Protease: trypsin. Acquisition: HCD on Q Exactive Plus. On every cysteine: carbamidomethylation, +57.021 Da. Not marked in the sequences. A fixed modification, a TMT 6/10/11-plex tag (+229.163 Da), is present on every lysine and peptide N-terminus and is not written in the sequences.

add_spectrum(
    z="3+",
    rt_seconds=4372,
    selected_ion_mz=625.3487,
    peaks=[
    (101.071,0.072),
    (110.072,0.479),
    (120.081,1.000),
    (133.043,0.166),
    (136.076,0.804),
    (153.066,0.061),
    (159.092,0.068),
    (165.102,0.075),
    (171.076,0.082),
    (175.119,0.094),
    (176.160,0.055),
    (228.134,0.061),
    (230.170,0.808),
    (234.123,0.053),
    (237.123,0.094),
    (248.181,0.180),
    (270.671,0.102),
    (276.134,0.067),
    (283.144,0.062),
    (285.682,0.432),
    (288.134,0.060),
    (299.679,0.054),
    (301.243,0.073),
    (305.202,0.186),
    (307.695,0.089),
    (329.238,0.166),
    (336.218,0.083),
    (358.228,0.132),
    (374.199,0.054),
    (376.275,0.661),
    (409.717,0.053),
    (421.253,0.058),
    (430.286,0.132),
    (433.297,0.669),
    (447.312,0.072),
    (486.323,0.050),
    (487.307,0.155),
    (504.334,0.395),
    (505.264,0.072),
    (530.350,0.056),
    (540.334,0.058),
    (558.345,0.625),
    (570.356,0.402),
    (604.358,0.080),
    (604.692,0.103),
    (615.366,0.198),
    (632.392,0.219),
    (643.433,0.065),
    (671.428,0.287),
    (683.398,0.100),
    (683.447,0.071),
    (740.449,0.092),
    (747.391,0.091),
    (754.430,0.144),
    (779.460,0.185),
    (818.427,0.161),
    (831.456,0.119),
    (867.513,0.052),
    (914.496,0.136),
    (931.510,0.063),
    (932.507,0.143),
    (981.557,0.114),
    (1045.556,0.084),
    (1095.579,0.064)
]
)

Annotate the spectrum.
F immonium = 120.081; intact tag = 230.170; Y immonium = 136.076; y1 = 376.275; b3 = 558.345; y2 = 504.334; b4 = 671.428; y3 = 632.392; y3-NH3 = 615.366; y4 = 779.460; C(cam) immonium = 133.043; b1 = 329.238; y2-NH3 = 487.307; b6 = 932.507; b6-H2O = 914.496; b2 = 430.286; b5 = 831.456; a1 = 301.243; Q immonium = 101.071; internal FQ = 276.134; a4 = 643.433; b7 = 1095.579; b3-H2O = 540.334; a3 = 530.350; y2-H2O = 486.323

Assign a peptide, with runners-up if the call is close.
VTQLCTYFQQK (prob. 90%)

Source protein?
INO80 complex subunit D (Ino80d, Q66JY2), residues 366 to 376.

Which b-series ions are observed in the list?
b1, b2, b3, b4, b5, b6 and b7.

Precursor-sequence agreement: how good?
The calculated m/z is 625.3464, so the error is +3.7 ppm.

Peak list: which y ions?
y1, y2, y3 and y4.